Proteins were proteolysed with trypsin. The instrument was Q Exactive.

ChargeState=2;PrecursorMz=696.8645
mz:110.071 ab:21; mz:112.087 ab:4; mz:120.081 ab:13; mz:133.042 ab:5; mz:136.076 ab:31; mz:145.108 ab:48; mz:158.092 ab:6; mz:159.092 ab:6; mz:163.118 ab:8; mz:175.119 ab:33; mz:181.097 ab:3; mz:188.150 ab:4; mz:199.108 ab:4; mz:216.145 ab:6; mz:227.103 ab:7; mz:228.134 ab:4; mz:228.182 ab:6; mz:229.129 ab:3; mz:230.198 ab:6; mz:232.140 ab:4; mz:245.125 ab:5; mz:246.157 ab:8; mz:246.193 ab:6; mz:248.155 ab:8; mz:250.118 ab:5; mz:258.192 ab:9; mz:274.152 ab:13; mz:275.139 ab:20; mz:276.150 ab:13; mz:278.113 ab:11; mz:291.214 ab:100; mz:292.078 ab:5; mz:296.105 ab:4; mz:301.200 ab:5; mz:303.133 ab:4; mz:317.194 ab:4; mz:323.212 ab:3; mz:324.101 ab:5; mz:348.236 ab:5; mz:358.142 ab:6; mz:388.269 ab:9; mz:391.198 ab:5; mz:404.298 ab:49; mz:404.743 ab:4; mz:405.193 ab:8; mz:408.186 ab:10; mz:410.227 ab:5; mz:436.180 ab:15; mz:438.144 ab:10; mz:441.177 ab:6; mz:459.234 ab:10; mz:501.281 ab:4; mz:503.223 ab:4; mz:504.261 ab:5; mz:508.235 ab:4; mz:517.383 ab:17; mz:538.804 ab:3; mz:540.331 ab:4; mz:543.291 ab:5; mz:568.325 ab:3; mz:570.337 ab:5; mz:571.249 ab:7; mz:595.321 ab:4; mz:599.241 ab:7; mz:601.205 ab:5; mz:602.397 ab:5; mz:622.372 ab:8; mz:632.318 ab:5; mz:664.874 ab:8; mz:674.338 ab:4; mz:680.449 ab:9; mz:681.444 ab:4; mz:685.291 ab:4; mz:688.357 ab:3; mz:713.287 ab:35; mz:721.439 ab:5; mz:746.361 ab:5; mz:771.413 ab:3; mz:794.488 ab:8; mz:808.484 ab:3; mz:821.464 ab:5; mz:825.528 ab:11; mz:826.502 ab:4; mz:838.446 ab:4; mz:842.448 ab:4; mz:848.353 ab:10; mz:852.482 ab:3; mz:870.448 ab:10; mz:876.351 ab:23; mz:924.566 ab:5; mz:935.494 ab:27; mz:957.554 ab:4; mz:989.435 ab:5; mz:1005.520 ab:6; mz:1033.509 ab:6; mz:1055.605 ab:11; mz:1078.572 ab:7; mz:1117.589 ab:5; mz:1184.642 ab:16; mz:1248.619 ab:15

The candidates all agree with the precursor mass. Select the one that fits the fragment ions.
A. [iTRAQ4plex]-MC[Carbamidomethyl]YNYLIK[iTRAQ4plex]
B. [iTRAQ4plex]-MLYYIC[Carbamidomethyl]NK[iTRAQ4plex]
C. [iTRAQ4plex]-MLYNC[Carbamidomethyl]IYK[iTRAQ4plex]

A, [iTRAQ4plex]-MC[Carbamidomethyl]YNYLIK[iTRAQ4plex]. The number of matched b and y ions is 13 for A, 3 for B and 3 for C.

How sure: 99%
What each peak is:
133.042 immonium C(cam)
136.076 immonium Y
145.108 cleaved tag
248.155 a1
276.150 b1
291.214 y1
391.198 int NYL
404.298 y2
408.186 a2
436.180 b2
438.144 int C[Carbamidomethyl]YN
441.177 int YNY
517.383 y3
571.249 a3
599.241 b3
601.205 int C[Carbamidomethyl]YNY
680.449 y4
685.291 a4
688.357 precursor-NH3++
713.287 b4
794.488 y5
848.353 a5
876.351 b5
957.554 y6
989.435 b6
1117.589 y7